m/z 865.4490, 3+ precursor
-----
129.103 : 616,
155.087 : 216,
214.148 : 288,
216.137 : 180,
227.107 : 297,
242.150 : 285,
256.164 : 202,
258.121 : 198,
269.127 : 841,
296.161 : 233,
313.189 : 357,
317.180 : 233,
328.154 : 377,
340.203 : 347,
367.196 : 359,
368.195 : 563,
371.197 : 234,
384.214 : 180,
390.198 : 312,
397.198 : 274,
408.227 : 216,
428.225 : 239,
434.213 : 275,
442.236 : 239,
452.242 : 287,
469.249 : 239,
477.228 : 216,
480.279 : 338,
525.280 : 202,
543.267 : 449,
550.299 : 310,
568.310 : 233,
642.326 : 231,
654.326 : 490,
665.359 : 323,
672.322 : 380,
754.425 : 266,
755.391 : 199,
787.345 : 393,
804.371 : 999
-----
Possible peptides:
  QLAALADAEGAIPGNVTVVPETSKEN 60%
Peak identities: 804.371 is y(7) | 368.195 is internal-PGNV | 787.345 is y(7)-NH3 | 672.322 is internal-PETSKE | 367.196 is b(4)-NH3 | 313.189 is b(3) | 480.279 is b(5)-NH3 | 665.359 is b(7)-H2O | 390.198 is y(3) | 242.150 is b(2) | 296.161 is b(3)-NH3 | 317.180 is internal-TSK | 568.310 is internal-PGNVTV | 477.228 is y(4) | 256.164 is internal-LAA

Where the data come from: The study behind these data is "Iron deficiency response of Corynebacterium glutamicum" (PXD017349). The sample under study is from Corynebacterium glutamicum ATCC 13032. Conditions of this sample: strain: ATCC 13032; genotype: wild type; material: cells; medium: glucose minimal medium; time: late exponential phase; treatment: regular iron; dose: 36 µM iron. Proteolysis was carried out with trypsin. The mass spectrometer used for acquisition was TripleTOF 6600.